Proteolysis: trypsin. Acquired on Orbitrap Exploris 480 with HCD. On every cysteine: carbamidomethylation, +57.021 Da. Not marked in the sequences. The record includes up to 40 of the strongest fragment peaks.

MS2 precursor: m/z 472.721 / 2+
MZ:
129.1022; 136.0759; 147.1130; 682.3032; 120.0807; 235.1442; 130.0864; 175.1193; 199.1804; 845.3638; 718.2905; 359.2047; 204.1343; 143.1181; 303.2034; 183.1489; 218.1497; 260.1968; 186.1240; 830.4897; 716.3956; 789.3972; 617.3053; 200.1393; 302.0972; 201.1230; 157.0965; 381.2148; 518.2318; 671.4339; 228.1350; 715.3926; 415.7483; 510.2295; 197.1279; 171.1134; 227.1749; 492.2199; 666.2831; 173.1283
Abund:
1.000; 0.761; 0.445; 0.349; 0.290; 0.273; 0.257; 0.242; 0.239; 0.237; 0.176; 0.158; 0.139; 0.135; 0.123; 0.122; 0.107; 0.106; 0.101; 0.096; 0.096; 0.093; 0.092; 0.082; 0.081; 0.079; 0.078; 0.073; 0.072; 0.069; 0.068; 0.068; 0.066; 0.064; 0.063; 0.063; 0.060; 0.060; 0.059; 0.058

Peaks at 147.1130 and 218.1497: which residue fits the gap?
Here the gap is 71.0367, a match for alanine (A) with its residue mass of 71.0371.

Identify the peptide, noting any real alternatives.
VYGEDYAK (near certain, 99%)

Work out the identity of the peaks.
129.10: y1-H2O, 130.09: y1-NH3, 136.08: Imm-Y, 147.11: y1, 200.14: y2-H2O, 201.12: y2-NH3, 218.15: y2, 235.14: a2, 302.10: GED internal, 381.21: y3, 682.30: y6, 845.36: y7

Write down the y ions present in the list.
y1, y2, y3, y6 and y7.

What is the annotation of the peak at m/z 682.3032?
Identity of m/z 682.3032: y6 - the last 6 residues (GEDYAK), charge 1+.

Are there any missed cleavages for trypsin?
Missed cleavages: none.